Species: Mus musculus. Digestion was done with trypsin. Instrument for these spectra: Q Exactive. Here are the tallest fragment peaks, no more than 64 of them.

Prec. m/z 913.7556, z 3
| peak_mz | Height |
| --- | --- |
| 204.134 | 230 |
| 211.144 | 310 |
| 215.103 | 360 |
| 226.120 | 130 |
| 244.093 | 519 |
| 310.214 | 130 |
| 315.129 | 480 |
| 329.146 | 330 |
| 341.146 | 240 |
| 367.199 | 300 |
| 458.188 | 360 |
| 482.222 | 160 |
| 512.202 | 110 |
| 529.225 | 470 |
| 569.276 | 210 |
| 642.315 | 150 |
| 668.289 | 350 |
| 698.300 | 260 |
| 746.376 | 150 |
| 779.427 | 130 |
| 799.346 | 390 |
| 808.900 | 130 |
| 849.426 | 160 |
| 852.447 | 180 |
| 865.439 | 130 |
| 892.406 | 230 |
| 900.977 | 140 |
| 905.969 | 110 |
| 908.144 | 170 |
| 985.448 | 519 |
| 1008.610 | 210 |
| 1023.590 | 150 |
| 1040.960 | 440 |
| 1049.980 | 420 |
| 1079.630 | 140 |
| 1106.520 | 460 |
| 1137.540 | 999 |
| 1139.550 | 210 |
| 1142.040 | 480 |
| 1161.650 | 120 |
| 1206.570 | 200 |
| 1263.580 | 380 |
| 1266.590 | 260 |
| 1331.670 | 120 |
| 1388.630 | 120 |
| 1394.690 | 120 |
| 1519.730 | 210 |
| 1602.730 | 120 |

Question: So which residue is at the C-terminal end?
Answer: Lysine (K)

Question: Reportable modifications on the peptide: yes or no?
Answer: No, there is none to report.

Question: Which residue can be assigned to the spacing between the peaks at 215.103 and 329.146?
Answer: The gap is 114.043, which matches asparagine (N), residue mass 114.043.

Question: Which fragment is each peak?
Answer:
204.134  y2
367.199  y3
482.222  y4
698.300  y6
799.346  y7
1137.540  y10
569.276  y10 2+
1266.590  y11
1394.690  y12
892.406  y15 2+
985.448  y16 2+
215.103  b2
329.146  b3
458.188  b4
529.225  b5
642.315  b6
1602.730  b13
341.146  y6-NH3 2+
1040.960  y17-NH3 2+
512.202  b5-NH3
226.120  PQ internal
244.093  NE internal
315.129  NEA internal

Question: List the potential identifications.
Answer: DVNEAIQWMEEKEPQLTSEDYGK 99%

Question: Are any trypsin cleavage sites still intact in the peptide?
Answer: Count: 1. Location: after K12.

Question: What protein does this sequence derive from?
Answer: Spectrin alpha chain, erythrocytic 1 (Spta1, P08032), residues 270 to 292.

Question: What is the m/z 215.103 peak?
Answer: You are looking at b2 at m/z 215.103, which corresponds to the first 2 residues (DV), charge 1+.

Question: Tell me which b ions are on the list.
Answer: b2, b3, b4, b5, b6 and b13.